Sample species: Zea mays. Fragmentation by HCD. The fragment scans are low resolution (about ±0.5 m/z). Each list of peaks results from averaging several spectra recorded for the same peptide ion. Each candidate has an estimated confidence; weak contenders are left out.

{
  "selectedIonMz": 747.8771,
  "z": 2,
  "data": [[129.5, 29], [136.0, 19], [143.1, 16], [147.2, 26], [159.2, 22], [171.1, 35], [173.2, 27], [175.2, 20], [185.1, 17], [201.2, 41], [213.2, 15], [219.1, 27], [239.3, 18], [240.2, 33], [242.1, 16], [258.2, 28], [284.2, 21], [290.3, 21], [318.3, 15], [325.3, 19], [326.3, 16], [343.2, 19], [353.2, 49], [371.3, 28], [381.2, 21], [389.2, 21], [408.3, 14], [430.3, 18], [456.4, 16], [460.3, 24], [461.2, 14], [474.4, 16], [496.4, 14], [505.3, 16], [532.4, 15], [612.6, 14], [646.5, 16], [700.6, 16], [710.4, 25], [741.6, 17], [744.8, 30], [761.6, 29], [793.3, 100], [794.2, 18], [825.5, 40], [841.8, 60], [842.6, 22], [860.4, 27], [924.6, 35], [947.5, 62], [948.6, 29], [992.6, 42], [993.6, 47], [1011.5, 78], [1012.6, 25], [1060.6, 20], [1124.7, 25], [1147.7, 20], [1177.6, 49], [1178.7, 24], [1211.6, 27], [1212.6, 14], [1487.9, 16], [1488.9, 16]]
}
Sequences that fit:
1. IGLSLSVDNSQSM(ox)K | 99%
Mods: oxidation on M13; Calculated monoisotopic mass: 1493.7396 Da; Matched intensity: 28%; Cleavages seen: 9 of 13
Peak identities: [(1011.5, "y9"), (353.2, "b4-H2O"), (825.5, "y7"), (171.1, "b2"), (924.6, "y8"), (371.3, "b4"), (1211.6, "y11"), (147.2, "y1"), (1124.7, "y10"), (710.4, "y6"), (1012.6, "y9+i"), (381.2, "y3"), (284.2, "b3"), (343.2, "a4"), (456.4, "a5"), (1212.6, "y11+i")]